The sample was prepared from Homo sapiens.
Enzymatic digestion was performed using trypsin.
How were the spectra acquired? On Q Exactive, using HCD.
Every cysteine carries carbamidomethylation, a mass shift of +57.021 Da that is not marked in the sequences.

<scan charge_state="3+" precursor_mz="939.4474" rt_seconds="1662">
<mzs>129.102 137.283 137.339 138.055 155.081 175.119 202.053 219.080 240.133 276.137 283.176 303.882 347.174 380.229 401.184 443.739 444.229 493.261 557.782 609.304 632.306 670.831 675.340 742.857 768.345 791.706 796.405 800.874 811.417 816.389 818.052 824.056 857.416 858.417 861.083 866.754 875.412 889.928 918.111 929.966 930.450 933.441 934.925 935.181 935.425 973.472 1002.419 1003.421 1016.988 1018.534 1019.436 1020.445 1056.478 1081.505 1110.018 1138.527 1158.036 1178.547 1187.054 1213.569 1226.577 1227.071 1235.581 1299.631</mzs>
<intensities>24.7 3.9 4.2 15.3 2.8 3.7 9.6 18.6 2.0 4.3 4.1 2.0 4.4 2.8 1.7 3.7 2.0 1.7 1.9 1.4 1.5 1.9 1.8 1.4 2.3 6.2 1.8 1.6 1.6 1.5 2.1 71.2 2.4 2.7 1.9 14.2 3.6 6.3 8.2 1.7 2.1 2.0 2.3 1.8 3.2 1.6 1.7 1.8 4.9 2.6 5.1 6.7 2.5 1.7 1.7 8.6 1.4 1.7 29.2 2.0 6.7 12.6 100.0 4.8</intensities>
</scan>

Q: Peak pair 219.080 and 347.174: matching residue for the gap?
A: The gap equals 128.094 and corresponds to lysine (K), which has a residue mass of 128.095.

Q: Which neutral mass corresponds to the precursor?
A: That works out to 2815.320 Da: (m/z − 1.00728) × 3.

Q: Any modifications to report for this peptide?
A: Yes, the following: oxidation on M2.

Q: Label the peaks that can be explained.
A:
y1 +R	175.119
y9(2+)	493.261
y10(2+) +E	557.782
y12(2+) +PE	670.831
y14(2+) +GS	742.857
y15(2+) +F	816.389
y18(2+) +SNL	973.472
y19(2+) +S	1016.988
y20(2+) +E	1081.505
y21(2+) +G	1110.018
y22(2+) +G	1138.527
y23(2+) +P	1187.054
y24(2+) +P	1235.581
y24(3+)	824.056
y25(2+) +K	1299.631
y25(3+)	866.754
b2 +AM(ox)	219.080
b3 +K	347.174
b4 +P	444.229
y7-17	796.405
y11-17	1226.577
y23-17(2+)	1178.547
y24-17(2+)	1227.071
b2-64	155.081
b3-64	283.176
b4-64	380.229
precursor-64(3+)	918.111
precursor-18(3+)	933.441
internal-M(ox)K	276.137

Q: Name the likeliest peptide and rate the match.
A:
- AM(ox)KPPGGESSNLFGSPEEATPSSRPNR	99%